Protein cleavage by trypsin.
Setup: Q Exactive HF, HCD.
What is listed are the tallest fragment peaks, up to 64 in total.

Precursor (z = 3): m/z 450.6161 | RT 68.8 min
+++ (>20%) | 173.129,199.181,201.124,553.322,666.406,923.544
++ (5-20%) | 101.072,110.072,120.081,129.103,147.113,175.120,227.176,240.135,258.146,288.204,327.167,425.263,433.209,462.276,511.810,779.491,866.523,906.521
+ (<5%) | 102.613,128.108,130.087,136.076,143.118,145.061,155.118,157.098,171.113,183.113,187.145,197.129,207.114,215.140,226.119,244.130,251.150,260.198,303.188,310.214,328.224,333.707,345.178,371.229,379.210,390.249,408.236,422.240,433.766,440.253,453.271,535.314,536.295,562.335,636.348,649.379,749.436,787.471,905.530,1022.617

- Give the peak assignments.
  y1 +R	175.120
y2 +I	288.204
y3 +H	425.263
y4 +Q	553.322
y5 +L	666.406
y5^2+	333.707
y6 +I	779.491
y6^2+	390.249
y7 +S	866.523
y7^2+	433.766
y8 +G	923.544
y8^2+	462.276
y9 +V	1022.617
y9^2+	511.810
y10^2+ +T	562.335
b2 +LI	227.176
b3 +T	328.224
y3-NH3	408.236
y4-H2O	535.314
y4-NH3	536.295
y5-NH3	649.379
y8-H2O	905.530
y8-NH3	906.521
y8-H2O^2+	453.271
b3-H2O	310.214
a2	199.181
internal VG-CO	129.103
internal GS	145.061
internal VG	157.098
internal TV-CO	173.129
internal TV-H2O	183.113
internal IT-CO	187.145
internal IT-H2O	197.129
internal TV	201.124
internal IT	215.140
internal VGS-H2O	226.119
internal TVG-H2O	240.135
internal VGS	244.130
internal HI	251.150
internal TVG	258.146
internal TVGS	345.178
internal ITVG	371.229
internal LQH	379.210
Q immonium	101.072
H immonium	110.072

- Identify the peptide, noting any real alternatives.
  1. LITVGSILQHIR 0.99